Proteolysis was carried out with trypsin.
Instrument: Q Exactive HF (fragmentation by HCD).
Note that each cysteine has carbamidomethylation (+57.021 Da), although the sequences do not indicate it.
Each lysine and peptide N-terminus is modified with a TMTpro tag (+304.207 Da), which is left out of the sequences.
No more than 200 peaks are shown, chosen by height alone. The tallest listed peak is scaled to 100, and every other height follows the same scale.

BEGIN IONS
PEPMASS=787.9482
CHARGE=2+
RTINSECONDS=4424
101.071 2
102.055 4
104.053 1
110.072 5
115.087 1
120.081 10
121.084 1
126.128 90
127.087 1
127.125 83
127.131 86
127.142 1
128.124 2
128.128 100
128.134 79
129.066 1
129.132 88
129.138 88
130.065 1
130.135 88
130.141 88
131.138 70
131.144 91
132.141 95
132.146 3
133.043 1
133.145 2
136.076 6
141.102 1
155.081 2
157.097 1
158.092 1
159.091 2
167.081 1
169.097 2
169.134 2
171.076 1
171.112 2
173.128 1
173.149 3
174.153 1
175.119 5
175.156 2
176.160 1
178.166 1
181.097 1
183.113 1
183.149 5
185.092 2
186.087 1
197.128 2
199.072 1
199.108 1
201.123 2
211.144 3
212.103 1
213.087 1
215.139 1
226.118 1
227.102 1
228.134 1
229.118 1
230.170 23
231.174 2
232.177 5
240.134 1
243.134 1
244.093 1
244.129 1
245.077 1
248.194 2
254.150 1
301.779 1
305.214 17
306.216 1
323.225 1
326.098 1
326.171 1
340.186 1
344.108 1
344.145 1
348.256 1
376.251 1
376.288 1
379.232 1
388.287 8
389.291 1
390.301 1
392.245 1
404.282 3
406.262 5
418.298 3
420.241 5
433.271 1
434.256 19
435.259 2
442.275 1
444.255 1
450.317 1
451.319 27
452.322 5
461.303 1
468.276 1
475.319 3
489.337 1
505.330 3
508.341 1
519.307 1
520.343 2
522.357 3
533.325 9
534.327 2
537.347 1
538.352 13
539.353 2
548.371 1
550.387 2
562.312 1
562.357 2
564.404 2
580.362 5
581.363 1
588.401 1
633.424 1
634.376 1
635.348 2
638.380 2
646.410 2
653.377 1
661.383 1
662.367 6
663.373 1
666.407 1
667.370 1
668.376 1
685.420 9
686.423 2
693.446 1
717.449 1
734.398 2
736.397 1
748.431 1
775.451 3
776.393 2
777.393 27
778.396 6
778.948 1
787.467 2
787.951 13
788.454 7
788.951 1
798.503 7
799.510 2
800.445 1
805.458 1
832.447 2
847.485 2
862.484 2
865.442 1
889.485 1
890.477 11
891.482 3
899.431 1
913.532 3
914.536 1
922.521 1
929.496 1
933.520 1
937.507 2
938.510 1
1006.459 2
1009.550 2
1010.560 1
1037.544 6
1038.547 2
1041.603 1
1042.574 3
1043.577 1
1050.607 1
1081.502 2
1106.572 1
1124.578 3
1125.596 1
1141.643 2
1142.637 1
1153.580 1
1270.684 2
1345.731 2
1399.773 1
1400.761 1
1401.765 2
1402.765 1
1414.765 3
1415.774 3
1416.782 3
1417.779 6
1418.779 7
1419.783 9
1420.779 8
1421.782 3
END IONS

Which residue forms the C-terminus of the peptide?
Lysine (K).

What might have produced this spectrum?
  EVEDLFSK - 99%

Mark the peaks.
y1	451.319
y2	538.352
y3	685.420
y4	798.503
y5	913.532
y6	1042.574
y7	1141.643
b1	434.256
b2	533.325
b3	662.367
b4	777.393
b5	890.477
b6	1037.544
b7	1124.578
y2-H2O	520.343
b7-H2O	1106.572
a1	406.262
a2	505.330
a3	634.376
a5	862.484
a6	1009.550
precursor-H2O 2+	778.948
precursor 2+	787.951
int(VE-CO)	201.123
int(VE)	229.118
int(ED)	245.077
int(VED)	344.145
imm. E	102.055
imm. F	120.081
cleaved tag	305.214
reporter ion	126.128
reporter ion	127.125
reporter ion	127.131
reporter ion	128.124
reporter ion	128.128
reporter ion	128.134
reporter ion	129.132
reporter ion	129.138
reporter ion	130.135
reporter ion	130.141
reporter ion	131.138
reporter ion	131.144
reporter ion	132.141
reporter ion	132.146
reporter ion	133.145
imm. F iso1	121.084
cleaved tag iso1	306.216
b1 iso1	435.259
y1 iso1	452.322
b2 iso1	534.327
y2 iso1	539.353
b3 iso1	663.373
y3 iso1	686.423
b4 iso1	778.396
precursor 2+ iso1	788.454
precursor 2+ iso2	788.951
y4 iso1	799.510
b5 iso1	891.482
y5 iso1	914.536
a6 iso1	1010.560
b6 iso1	1038.547
y6 iso1	1043.577
y7 iso1	1142.637

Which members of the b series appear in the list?
b1, b2, b3, b4, b5, b6 and b7.

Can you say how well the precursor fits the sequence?
The m/z calculates to 787.9497, so the error is -1.9 ppm.

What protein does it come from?
Serine/arginine-rich splicing factor SR34B (SR34B, F4JHI7), residues 22 to 29; the same sequence is also encoded elsewhere (other genes: 9).